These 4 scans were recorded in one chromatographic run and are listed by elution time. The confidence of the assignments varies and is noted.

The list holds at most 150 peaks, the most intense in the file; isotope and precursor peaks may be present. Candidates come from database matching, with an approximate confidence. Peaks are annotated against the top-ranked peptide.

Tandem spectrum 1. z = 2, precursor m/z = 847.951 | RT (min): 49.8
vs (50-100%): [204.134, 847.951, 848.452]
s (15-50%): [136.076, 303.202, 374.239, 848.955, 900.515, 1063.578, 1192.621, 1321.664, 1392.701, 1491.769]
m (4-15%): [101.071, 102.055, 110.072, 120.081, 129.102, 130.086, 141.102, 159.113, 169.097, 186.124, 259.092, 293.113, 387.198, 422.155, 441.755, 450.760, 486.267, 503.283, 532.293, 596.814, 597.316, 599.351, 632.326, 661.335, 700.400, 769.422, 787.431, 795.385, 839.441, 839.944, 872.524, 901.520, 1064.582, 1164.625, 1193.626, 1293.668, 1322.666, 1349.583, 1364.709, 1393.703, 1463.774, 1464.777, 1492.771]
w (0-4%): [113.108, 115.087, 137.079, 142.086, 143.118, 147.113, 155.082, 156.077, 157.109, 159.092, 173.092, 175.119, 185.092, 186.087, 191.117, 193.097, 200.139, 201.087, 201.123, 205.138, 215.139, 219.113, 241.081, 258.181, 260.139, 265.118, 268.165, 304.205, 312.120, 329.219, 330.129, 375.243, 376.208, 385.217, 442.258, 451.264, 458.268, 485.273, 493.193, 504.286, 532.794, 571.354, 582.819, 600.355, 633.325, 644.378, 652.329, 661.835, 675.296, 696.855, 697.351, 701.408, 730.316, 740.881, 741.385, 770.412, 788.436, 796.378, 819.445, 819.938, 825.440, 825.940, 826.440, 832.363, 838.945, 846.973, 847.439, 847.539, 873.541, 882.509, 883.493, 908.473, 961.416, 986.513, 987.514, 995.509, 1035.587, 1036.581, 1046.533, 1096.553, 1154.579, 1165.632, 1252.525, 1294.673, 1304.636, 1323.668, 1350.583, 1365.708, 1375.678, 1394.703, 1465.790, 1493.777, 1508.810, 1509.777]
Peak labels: none made
Possible sequences: no reliable match
Precursor neutral mass: 1693.887 Da

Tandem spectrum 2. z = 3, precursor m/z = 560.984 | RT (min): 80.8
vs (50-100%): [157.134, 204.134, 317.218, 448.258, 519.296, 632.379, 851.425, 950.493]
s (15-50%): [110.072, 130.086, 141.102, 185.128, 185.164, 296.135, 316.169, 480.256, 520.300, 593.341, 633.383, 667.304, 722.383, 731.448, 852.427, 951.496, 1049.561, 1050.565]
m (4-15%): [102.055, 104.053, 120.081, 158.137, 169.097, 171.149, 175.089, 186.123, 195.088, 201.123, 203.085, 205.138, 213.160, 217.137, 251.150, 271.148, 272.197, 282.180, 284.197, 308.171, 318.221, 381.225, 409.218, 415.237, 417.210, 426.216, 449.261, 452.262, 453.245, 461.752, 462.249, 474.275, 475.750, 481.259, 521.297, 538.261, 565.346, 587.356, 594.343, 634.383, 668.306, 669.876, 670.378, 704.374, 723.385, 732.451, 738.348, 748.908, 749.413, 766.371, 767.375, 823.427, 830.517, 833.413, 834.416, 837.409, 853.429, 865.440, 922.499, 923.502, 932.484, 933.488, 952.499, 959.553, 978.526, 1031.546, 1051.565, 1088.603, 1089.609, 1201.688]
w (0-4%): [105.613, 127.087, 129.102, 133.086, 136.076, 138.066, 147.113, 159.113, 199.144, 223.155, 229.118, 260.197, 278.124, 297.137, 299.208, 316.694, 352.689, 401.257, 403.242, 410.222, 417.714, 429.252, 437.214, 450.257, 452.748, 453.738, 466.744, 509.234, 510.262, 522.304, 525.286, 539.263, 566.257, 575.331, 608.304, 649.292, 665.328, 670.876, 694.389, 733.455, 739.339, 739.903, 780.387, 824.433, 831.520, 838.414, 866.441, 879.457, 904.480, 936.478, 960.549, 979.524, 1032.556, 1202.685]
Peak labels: none made
Possible sequences: no peptide assigned
Precursor neutral mass: 1679.930 Da

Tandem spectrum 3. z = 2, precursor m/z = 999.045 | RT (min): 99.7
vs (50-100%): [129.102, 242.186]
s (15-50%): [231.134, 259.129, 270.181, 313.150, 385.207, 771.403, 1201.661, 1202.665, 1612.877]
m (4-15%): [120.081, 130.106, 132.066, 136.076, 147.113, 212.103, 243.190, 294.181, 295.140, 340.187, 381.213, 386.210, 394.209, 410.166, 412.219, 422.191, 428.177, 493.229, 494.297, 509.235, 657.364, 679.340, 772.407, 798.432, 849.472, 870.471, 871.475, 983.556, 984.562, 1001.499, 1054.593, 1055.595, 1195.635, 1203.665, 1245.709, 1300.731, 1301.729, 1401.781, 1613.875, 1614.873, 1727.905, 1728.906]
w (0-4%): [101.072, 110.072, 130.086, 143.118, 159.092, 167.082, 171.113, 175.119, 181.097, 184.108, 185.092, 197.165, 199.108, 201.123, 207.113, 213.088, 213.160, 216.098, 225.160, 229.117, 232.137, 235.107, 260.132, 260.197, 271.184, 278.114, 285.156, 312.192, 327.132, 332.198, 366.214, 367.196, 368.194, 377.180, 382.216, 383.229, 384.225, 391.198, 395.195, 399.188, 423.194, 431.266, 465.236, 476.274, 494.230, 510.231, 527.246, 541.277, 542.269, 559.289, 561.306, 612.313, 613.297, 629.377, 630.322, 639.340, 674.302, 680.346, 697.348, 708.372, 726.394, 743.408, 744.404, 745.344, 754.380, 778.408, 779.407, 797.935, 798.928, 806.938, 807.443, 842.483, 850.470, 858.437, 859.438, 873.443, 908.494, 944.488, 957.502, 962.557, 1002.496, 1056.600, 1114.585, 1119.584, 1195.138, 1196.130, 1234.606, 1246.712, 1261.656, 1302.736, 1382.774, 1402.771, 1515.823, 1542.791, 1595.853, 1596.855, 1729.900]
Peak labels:
147.11: y1 +K
294.18: y2 +F
381.21: y3 +S
494.30: y4 +I
657.36: y5 +Y
771.40: y6 +N
870.47: y7 +V
983.56: y8 +L
1054.59: y9 +A
1201.66: y10 +F
1300.73: y11 +V
1401.78: y12 +T
1515.82: y13 +N
1612.88: y14 +P
806.94: y14^2
1727.91: y15 +D
270.18: b2 +[+57.0215]-VL
385.21: b3 +D
697.35: b6 +PNT
130.09: y1-NH3
754.38: y6-NH3
1595.85: y14-NH3
797.94: y14-H2O^2
798.43: y14-NH3^2
367.20: b3-H2O
679.34: b6-H2O
778.41: b7-H2O
129.10: a1
242.19: a2
184.11: internal PN-CO
185.09: internal DP-CO
201.12: internal TV
207.11: internal SF-CO
212.10: internal PN
213.09: internal DP
213.16: internal LV
216.10: internal NT
229.12: internal LD
235.11: internal SF
278.11: internal NY
295.14: internal PNT-H2O
313.15: internal PNT
327.13: internal DPN
332.20: internal FAL
377.18: internal VNY
391.20: internal NYI
412.22: internal PNTV
428.18: internal DPNT
431.27: internal VFAL
559.29: internal PNTVF
630.32: internal PNTVFA
120.08: imm. F
136.08: imm. Y
130.11: a1 M+1
243.19: a2 M+1
271.18: b2 M+1
382.22: y3 M+1
386.21: b3 M+1
680.35: b6-H2O M+1
772.41: y6 M+1
779.41: b7-H2O M+1
798.93: y14-NH3^2 M+1
807.44: y14^2 M+1
871.48: y7 M+1
984.56: y8 M+1
1055.60: y9 M+1
1056.60: y9 M+2
1202.67: y10 M+1
1203.67: y10 M+2
1301.73: y11 M+1
1302.74: y11 M+2
1596.86: y14-NH3 M+1
1613.88: y14 M+1
1614.87: y14 M+2
1728.91: y15 M+1
1729.90: y15 M+2
Possible sequences:
#1 [+57.0215]-VLDPNTVFALVNYISFK | 0.65
Precursor neutral mass: 1996.075 Da

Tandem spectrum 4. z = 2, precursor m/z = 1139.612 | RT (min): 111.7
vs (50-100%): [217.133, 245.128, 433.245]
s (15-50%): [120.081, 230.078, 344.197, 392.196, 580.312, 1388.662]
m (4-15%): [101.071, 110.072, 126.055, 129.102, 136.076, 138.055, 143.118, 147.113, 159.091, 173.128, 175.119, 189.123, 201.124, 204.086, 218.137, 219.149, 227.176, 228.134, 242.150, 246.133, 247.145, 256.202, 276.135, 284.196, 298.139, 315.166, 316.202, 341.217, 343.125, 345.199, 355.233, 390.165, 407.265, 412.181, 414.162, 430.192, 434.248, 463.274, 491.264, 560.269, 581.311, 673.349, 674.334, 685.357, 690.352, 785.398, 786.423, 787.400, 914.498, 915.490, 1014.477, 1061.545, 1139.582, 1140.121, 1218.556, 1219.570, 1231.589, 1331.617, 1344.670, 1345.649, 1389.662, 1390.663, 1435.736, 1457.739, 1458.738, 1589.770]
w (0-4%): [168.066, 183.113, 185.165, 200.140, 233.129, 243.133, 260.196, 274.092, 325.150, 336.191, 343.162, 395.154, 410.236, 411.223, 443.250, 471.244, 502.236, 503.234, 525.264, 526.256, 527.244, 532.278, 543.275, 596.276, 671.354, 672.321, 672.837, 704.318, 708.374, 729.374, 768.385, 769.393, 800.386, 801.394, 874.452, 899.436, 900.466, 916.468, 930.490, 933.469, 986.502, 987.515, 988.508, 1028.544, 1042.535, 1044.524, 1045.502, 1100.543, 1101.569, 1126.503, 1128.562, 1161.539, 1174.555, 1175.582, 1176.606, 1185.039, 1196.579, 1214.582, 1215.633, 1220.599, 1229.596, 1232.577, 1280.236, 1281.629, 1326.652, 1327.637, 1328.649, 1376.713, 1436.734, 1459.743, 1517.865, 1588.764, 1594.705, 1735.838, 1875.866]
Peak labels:
189.12: y2 +VA
336.19: y3 +F
433.25: y4 +P
580.31: y5 +F
708.37: y6 +Q
243.13: b2 +LE
471.24: b4 +N[+0.9840]L
671.35: b6 +SL
785.40: b7 +N
1045.50: b9 +PY
1174.56: b10 +E
1231.59: b11 +G
1344.67: b12 +L
1457.74: b13 +L
768.39: b7-NH3
1326.65: b12-H2O
1327.64: b12-NH3
443.25: a4
284.20: internal GLL
315.17: internal SLN
344.20: internal PFV
355.23: internal LLQ
390.17: internal PYE
392.20: internal FPF
491.26: internal FPFV
560.27: internal PYEGL
673.35: internal PYEGLL
101.07: imm. Q
120.08: imm. F
136.08: imm. Y
345.20: internal PFV M+1
434.25: y4 M+1
581.31: y5 M+1
769.39: b7-NH3 M+1
1328.65: b12-NH3 M+1
1458.74: b13 M+1
1459.74: b13 M+2
Possible sequences:
#1 LEN[+0.9840]LSLNPYEGLLLQFPFVA | 0.80
Precursor neutral mass: 2277.209 Da

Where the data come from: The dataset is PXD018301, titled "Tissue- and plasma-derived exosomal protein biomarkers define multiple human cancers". Species listed for the study: Homo sapiens and Mus musculus. Sample conditions: strain: 4T1 (breast cancer cell line); material: exosomes from cell culture supernatant; extract: sequential ultracentrifugation, tryptic digest. Cleavage enzyme: trypsin. Fragmentation = HCD.